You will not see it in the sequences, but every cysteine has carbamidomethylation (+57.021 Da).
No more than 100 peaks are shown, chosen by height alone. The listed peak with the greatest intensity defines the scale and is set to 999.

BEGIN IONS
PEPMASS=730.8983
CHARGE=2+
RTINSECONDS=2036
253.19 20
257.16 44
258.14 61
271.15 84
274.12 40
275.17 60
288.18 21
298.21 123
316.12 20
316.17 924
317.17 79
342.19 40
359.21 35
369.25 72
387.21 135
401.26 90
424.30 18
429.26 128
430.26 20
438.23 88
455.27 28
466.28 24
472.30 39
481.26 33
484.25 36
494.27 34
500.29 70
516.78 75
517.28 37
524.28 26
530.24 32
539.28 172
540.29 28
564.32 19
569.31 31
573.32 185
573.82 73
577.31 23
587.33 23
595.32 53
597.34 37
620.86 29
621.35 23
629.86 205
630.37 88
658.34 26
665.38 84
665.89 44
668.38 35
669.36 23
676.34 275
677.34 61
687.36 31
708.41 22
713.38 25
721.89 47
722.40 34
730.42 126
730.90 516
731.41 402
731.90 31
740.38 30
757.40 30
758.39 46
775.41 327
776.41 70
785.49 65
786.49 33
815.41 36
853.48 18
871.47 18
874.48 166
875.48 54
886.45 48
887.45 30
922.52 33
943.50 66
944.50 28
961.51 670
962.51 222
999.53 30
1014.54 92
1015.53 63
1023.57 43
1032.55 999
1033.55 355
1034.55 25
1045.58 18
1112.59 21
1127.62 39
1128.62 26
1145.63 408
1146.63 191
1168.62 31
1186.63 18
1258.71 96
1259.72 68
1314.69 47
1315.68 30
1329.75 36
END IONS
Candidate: MALLASVVHTYQK
Posterior probability: 0.99
Chemical formula: C66H109N17O18S
Calculated mass: 1459.7857 Da
Error: -2.5 ppm
Explained intensity: 87%
Bonds covered: 12 of 12
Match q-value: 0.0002
Protein match: Propionyl-CoA carboxylase, alpha subunit (pccA, Q1DDA2)
Residues: 460-472
Taxon: Myxococcus xanthus
Neutral mass: 1459.782 Da
Peak labels: 257.16: y2-H2O | 258.14: y2-NH3 | 275.17: y2 | 288.18: a3 | 298.21: int ALL | 316.17: b3 | 317.17: b3 13C | 369.25: int ALLA | 401.26: a4 | 429.26: b4 | 430.26: b4 13C | 438.23: y3 | 481.26: y8++ | 500.29: b5 | 516.78: y9++ | 517.28: y9++ 13C | 530.24: int HTYQ | 539.28: y4 | 540.29: y4 13C | 569.31: b6-H2O | 573.32: y10++ | 573.82: y10++ 13C | 587.33: b6 | 620.86: y11-H2O++ | 621.35: y11-NH3++ | 629.86: y11++ | 630.37: y11++ 13C | 658.34: y5-H2O | 665.38: y12++ | 665.89: y12++ 13C | 668.38: b7-H2O | 676.34: y5 | 677.34: y5 13C | 721.89: precursor-H2O++ | 730.90: precursor++ | 731.41: precursor++ 13C | 731.90: precursor++ 13C2 | 757.40: y6-H2O | 758.39: y6-NH3 | 775.41: y6 | 776.41: y6 13C | 874.48: y7 | 875.48: y7 13C | 922.52: b9 | 943.50: y8-H2O | 944.50: y8-H2O 13C | 961.51: y8 | 962.51: y8 13C | 1014.54: y9-H2O | 1015.53: y9-H2O 13C | 1023.57: b10 | 1032.55: y9 | 1033.55: y9 13C | 1034.55: y9 13C2 | 1127.62: y10-H2O | 1128.62: y10-H2O 13C | 1145.63: y10 | 1146.63: y10 13C | 1168.62: b11-H2O | 1186.63: b11 | 1258.71: y11 | 1259.72: y11 13C | 1314.69: b12 | 1315.68: b12 13C | 1329.75: y12

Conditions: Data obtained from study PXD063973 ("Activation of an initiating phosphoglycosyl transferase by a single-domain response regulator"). This sample is of Myxococcus xanthus DK 1622 origin. The sample: strain: DK1622 background; material: cells. enzyme=trypsin. Mass spectrometer: Orbitrap Exploris 480. Fragmentation method: HCD.